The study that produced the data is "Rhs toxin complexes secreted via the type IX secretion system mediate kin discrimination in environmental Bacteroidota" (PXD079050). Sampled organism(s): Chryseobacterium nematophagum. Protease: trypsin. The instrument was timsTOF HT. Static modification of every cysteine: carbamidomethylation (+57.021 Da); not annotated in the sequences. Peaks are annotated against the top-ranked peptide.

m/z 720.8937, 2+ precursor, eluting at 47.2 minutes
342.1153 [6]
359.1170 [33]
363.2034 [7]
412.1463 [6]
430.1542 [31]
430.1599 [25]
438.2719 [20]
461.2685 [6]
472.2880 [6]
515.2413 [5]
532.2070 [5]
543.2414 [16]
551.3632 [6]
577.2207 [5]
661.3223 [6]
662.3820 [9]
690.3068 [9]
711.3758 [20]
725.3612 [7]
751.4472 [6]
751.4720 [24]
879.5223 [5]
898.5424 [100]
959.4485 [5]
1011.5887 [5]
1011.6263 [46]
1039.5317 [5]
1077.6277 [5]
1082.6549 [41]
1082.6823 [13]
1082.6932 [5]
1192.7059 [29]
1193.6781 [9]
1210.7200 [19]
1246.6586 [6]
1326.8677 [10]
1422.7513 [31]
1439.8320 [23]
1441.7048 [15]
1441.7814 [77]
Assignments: y3 +YKK (438.2719); y4 +I (551.3632); y6 +SL (751.4720); y7 +F (898.5424); y8 +I (1011.6263); y9 +A (1082.6549); y10 +Q (1210.7200); b3 +DDQ (359.1170); b4 +A (430.1542); b5 +I (543.2414); b6 +F (690.3068); y10-H2O (1192.7059); y10-NH3 (1193.6781); b4-H2O (412.1463)
Shortlist:
1) DDQAIFSLIYKK [very strong]
Chemical formula: C67H105N15O20 | Calculated monoisotopic mass: 1439.7660 Da | Precursor error: +4.7 ppm | Explained intensity: 55% | Cleavages seen: 7 of 11 | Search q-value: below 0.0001 | Precursor neutral mass: 1439.773 Da | Stretches of unproven order: S7-L8, Y10-K12